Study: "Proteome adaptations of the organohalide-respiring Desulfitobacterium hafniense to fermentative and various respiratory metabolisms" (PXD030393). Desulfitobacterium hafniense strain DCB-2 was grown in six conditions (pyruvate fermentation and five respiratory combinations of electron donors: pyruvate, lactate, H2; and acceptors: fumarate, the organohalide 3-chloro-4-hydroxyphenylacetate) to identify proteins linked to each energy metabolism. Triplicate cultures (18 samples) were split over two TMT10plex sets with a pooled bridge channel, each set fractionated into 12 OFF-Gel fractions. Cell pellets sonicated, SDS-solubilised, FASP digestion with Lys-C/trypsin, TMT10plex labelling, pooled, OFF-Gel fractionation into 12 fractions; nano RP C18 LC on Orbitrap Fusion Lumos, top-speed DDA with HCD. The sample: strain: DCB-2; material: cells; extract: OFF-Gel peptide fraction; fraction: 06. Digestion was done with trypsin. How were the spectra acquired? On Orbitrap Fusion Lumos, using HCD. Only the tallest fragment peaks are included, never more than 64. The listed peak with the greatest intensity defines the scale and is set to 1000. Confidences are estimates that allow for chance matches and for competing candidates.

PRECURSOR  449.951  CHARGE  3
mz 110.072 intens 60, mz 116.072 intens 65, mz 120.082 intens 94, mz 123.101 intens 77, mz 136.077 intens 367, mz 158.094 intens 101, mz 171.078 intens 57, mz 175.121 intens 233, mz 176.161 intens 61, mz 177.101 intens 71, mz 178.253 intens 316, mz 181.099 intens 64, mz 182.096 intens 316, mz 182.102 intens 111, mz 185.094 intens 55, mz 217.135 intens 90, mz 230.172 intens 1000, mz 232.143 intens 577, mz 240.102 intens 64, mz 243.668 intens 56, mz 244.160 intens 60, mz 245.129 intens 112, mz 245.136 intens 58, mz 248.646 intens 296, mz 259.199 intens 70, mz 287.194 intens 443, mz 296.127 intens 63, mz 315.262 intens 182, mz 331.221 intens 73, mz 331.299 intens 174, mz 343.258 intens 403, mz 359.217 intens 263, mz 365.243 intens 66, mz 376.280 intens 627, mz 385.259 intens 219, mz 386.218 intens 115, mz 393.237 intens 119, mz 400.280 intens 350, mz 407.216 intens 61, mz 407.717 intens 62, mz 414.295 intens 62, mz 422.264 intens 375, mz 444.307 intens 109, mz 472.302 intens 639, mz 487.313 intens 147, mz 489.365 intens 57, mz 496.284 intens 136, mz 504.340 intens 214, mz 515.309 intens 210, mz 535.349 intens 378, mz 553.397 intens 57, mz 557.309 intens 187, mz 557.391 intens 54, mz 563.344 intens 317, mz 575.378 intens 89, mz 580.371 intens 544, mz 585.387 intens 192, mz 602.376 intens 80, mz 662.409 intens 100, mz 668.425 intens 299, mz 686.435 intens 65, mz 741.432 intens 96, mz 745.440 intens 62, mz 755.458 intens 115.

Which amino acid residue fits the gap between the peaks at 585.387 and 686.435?
The gap equals 101.048 and corresponds to threonine (T), which has a residue mass of 101.048.

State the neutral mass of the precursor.
Mass (neutral) 1346.831 Da, computed as (m/z − 1.00728) × 3.

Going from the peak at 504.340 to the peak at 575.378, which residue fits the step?
The observed gap, 71.038, agrees with the residue mass of alanine (A), 71.037.

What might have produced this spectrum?
[TMT6plex]-ELITSAQK[TMT6plex]
How sure: 99%

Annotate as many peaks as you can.
230.172 = whole tag, 244.160 = y2-NH3^2, 331.221 = a1, 359.217 = b1, 376.280 = y1, 444.307 = a2, 472.302 = b2, 487.313 = y2-NH3, 504.340 = y2, 557.391 = a3, 575.378 = y3, 585.387 = b3, 662.409 = y4, 668.425 = b4-H2O, 686.435 = b4, 755.458 = b5-H2O